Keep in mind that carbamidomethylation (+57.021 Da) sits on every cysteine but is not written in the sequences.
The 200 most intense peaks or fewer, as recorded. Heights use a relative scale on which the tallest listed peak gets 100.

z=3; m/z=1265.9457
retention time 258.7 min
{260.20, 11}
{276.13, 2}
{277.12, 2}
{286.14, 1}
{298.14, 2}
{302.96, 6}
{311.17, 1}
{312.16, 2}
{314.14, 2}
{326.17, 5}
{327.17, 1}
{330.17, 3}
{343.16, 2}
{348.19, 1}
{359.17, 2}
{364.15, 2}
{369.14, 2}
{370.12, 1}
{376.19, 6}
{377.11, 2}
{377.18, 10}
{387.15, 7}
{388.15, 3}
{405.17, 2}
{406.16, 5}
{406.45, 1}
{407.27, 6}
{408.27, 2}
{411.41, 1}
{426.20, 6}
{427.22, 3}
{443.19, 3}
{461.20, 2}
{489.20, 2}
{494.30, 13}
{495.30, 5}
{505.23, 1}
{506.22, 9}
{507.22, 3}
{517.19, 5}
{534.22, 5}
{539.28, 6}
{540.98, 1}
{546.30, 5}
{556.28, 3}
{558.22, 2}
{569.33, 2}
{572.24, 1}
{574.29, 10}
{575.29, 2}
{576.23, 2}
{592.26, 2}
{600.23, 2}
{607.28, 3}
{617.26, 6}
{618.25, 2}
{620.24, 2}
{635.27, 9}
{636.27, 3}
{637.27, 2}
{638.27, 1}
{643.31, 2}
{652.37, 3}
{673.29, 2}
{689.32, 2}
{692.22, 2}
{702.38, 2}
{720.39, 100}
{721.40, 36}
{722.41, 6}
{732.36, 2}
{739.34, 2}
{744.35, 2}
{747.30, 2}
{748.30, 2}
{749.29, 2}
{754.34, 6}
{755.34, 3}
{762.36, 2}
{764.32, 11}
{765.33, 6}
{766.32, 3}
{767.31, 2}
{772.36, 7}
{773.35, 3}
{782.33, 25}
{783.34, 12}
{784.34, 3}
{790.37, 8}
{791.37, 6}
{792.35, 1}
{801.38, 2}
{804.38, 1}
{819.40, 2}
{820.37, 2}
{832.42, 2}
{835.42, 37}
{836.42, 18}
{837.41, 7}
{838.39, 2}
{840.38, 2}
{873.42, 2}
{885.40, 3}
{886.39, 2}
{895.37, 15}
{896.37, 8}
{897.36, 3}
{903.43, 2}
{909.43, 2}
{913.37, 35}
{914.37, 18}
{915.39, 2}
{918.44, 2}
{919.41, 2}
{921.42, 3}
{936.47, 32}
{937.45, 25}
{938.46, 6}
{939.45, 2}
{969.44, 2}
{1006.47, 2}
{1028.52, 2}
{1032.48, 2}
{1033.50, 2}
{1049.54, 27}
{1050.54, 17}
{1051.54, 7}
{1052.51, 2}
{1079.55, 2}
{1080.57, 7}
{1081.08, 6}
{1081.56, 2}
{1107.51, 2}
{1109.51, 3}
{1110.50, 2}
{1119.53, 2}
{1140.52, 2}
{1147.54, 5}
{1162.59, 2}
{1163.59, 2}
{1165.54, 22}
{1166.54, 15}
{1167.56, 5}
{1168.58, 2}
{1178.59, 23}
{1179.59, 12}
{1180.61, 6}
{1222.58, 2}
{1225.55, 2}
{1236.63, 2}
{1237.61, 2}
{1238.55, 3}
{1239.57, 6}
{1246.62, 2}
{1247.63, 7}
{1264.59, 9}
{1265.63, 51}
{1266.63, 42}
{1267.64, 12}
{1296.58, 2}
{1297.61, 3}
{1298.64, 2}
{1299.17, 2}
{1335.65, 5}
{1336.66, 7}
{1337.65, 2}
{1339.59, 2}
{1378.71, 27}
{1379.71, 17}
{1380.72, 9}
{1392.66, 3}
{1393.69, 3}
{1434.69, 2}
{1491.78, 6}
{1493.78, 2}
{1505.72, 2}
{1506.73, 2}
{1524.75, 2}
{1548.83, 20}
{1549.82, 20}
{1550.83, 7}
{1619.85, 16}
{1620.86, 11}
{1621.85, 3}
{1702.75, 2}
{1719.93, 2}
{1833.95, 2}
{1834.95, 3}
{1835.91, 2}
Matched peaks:
y2	260.20
y3	407.27
y4	494.30
y6	720.39
y7	835.42
y8	936.47
y9	1049.54
y10	1178.59
y12	1378.71
y13	1491.78
y14	1548.83
y15	1619.85
y17	1833.95
y25²⁺	1393.69
b3	377.18
b4	506.22
b5	635.27
b6	782.33
b7	913.37
b9	1109.51
b10	1238.55
b11	1339.59
b14	1702.75
y6-H2O	702.38
y8-H2O	918.44
y11-H2O	1247.63
y24-NH3²⁺	1335.65
b3-H2O	359.17
b4-NH3	489.20
b5-H2O	617.26
b6-H2O	764.32
b7-H2O	895.37
a5	607.28
a6	754.34
int(FQ)	276.13
int(EF)	277.12
int(DVA)	286.14
int(TDP)	314.14
int(PVE)	326.17
int(DVAG)	343.16
int(SFL)	348.19
int(FSE)	364.15
int(FLD)	376.19
int(QEE)	387.15
int(EEF-H2O)	388.15
int(EEF)	406.16
int(PVET)	427.22
int(PESF)	461.20
int(EFLD)	505.23
int(FQEE)	534.22
int(PVETF)	574.29
y3 M+1	408.27
y4 M+1	495.30
b4 M+1	507.22
int(PVETF) M+1	575.29
b5 M+1	636.27
b5 M+2	637.27
y6 M+1	721.40
y6 M+2	722.41
a6 M+1	755.34
b6-H2O M+1	765.33
b6 M+1	783.34
b6 M+2	784.34
y7 M+1	836.42
b7-H2O M+1	896.37
b7-H2O M+2	897.36
b7 M+1	914.37
y9 M+1	1050.54
y9 M+2	1051.54
y10 M+1	1179.59
y12 M+1	1379.71
y12 M+2	1380.72
y15 M+1	1620.86
y17 M+1	1834.95
Matches:
1. TFQEEFMPVETFSEFLDVAGLLSEITDPESFLK: 0.99
Mods: none
Chemical formula: C175H259N35O57S
Calculated mass: 3794.8165 Da
Precursor error: -0.3 ppm
Share of listed intensity explained: 61%
Taxon: Homo sapiens
Residues the ladder does not order: T1-Q3, F12-E14, F15-L16, D17-V18, L22-S23, P28-E29, L32-K33

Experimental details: Sample organism: Homo sapiens. Recorded for this sample: material: high-grade serous ovarian tumour tissue; clinical group: high-grade serous ovarian cancer. Digestion: trypsin. The fragmentation method was HCD.